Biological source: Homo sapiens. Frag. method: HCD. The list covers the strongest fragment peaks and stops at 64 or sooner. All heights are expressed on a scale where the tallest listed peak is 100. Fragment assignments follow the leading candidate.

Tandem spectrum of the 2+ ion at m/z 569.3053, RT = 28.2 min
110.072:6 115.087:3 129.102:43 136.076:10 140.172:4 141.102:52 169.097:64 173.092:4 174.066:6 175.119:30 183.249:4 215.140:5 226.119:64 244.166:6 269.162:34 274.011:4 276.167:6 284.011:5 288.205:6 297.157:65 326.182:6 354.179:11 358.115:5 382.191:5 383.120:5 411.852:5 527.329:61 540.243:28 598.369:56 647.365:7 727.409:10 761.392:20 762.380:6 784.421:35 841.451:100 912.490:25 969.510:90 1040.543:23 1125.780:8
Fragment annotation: 141.102 -> a2; 169.097 -> b2; 175.119 -> y1; 226.119 -> b3; 269.162 -> a4; 288.205 -> y2; 297.157 -> b4; 326.182 -> a5; 354.179 -> b5; 527.329 -> y5; 540.243 -> b7; 598.369 -> y6; 727.409 -> y7; 784.421 -> y8; 841.451 -> y9; 912.490 -> y10; 969.510 -> y11; 1040.543 -> y12
Top candidate: PAGAGGEAPAALR
Match probability: 0.99
Not ruled out: nothing close
Mods: none; Elemental formula: C48H80N16O16; Theoretical neutral mass: 1136.5938 Da; Error: +2.0 ppm; Backbone bonds with an ion: 10 of 12